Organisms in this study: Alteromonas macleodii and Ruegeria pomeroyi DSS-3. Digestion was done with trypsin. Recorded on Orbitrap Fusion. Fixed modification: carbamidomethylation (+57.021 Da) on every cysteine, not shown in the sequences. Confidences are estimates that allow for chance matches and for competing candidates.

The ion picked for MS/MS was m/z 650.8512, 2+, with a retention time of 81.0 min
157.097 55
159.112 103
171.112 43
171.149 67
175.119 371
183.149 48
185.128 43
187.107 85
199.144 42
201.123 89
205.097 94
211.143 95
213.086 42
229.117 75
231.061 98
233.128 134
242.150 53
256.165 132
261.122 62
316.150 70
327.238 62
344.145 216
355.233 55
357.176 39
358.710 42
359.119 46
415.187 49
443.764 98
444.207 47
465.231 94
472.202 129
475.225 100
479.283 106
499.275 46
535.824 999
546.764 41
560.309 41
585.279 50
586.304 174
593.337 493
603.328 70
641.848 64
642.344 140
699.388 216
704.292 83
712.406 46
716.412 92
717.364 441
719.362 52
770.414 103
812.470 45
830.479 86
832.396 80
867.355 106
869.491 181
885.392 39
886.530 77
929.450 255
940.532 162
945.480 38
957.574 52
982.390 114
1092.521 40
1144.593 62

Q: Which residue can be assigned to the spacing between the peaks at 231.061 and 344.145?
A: Between the peaks lies a gap of 113.084, matching leucine or isoleucine (L/I), for which the residue mass is 113.084.

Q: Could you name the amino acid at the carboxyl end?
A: Arginine, symbol R.

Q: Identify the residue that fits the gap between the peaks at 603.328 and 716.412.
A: For a gap of 113.084, the match is leucine or isoleucine (L/I), with residue mass 113.084.

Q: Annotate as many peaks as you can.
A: 175.12 y1 +R, 603.33 y5, 716.41 y6 +L, 358.71 y6^2, 886.53 y8 +GI, 443.76 y8^2, 479.28 y9^2 +A, 535.82 y10^2 +I, 593.34 y11^2 +D, 231.06 b2 +DD, 344.15 b3 +I, 415.19 b4 +A, 472.20 b5 +G, 499.28 y4-NH3, 586.30 y5-NH3, 699.39 y6-NH3, 812.47 y7-NH3, 869.49 y8-NH3, 940.53 y9-NH3, 316.15 a3, 444.21 a5, 641.85 p-H2O^2, 642.34 p-NH3^2, 171.11 internal-GI, 185.13 internal-IA, 201.12 internal-LS, 229.12 internal-DI, 242.15 internal-IAG, 357.18 internal-DIAG

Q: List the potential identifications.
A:
1) DDIAGILSANRR: 99%
Apparently also in the isolation window: GVVVLDPGPYGAR/2 at m/z 650.36, with 157.10 b2, 256.17 b3, 355.23 b4, 717.36 y7, 832.40 y8, 945.48 y9